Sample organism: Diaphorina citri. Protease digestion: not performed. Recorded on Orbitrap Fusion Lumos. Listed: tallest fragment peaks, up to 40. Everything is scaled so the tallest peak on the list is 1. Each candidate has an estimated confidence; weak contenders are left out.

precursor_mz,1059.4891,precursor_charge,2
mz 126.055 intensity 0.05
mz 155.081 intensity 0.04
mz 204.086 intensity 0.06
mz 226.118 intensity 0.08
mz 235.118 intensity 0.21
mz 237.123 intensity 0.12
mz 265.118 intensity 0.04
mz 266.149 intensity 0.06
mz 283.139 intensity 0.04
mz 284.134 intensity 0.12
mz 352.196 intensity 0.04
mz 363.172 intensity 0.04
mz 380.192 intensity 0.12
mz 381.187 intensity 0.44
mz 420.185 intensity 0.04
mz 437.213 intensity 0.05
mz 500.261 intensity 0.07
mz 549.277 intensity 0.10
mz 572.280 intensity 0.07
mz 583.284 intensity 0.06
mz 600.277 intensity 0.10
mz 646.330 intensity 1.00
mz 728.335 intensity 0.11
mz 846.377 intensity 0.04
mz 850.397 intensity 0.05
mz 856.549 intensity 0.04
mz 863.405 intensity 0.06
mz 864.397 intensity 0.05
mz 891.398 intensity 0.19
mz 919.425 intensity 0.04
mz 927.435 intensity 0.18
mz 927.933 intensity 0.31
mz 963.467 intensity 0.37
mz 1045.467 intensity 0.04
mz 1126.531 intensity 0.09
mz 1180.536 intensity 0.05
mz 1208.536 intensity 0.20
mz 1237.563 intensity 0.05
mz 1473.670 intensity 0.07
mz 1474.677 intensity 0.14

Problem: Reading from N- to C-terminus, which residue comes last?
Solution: Q (glutamine).

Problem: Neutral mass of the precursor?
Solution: It is 2116.964 Da, since (m/z − 1.00728) × 2 gives that value.

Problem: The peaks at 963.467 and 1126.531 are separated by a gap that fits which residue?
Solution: Observed difference: 163.064. Matching residue: tyrosine (Y). Residue mass: 163.063.

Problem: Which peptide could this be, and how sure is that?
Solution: {"TYPGPQGYQYPGYPPAPHQ": 0.99}

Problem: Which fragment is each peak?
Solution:
- 155.08: PG internal
- 226.12: PQ internal
- 235.12: PH internal
- 237.12: a2
- 265.12: b2
- 266.15: PPA internal
- 283.14: GPQ internal
- 284.13: y2
- 380.19: PGPQ internal
- 381.19: y3
- 437.21: PGPQG internal
- 500.26: PPAPH internal
- 549.28: y5
- 583.28: PGYPPA internal
- 600.28: PGPQGY internal
- 646.33: y6
- 846.38: b8-18
- 850.40: y15^2+
- 927.44: y17^2+
- 927.93: y17^2+ isotope
- 963.47: y9
- 1126.53: y10
- 1237.56: y11-17
- 1474.68: y13